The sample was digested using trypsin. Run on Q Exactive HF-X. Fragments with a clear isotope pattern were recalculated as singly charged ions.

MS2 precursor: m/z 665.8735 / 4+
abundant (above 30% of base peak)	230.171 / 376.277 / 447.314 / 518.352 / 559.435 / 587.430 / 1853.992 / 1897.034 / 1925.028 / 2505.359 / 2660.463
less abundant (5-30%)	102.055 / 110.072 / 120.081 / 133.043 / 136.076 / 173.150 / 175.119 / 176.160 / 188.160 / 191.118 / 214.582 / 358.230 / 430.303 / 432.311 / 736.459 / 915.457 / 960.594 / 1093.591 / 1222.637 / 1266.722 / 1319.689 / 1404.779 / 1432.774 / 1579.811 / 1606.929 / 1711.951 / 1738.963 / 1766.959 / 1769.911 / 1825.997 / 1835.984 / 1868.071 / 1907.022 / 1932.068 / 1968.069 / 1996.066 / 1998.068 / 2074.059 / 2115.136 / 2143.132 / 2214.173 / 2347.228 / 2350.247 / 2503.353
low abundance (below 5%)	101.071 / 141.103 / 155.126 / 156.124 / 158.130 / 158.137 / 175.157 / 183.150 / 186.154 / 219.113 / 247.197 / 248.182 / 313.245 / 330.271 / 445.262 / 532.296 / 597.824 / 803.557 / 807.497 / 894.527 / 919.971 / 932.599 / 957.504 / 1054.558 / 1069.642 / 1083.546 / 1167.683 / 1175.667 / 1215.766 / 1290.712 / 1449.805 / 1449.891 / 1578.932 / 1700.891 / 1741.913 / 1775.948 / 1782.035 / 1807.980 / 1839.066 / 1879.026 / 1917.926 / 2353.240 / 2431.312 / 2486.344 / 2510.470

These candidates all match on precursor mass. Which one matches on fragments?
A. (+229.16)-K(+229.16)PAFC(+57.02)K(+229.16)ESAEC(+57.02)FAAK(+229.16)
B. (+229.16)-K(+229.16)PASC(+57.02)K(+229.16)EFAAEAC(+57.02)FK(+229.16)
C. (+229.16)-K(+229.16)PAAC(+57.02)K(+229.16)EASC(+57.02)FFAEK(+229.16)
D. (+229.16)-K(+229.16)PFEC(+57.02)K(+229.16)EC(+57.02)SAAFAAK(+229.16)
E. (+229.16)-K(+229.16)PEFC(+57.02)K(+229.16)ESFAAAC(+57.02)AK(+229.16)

Which one? D, (+229.16)-K(+229.16)PFEC(+57.02)K(+229.16)EC(+57.02)SAAFAAK(+229.16).

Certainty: very high, 99%
Peak annotations: [(102.06, "imm. E"), (120.08, "imm. F"), (133.04, "imm. C(cam)"), (230.17, "cleaved tag"), (376.28, "y_1"), (447.31, "y_2"), (518.35, "y_3"), (559.44, "a_1"), (587.43, "b_1"), (736.46, "y_5"), (803.56, "a_3"), (807.50, "y_6"), (894.53, "y_7"), (932.60, "a_4"), (960.59, "b_4"), (1054.56, "y_8"), (1578.93, "a_7"), (1606.93, "b_7"), (1700.89, "y_11"), (1738.96, "a_8"), (1766.96, "b_8"), (1826.00, "a_9"), (1835.98, "b_9-H2O"), (1853.99, "b_9"), (1897.03, "a_10"), (1907.02, "b_10-H2O"), (1925.03, "b_10"), (1968.07, "a_11"), (1996.07, "b_11"), (2074.06, "y_14"), (2115.14, "a_12"), (2143.13, "b_12"), (2214.17, "b_13"), (2660.46, "prec")]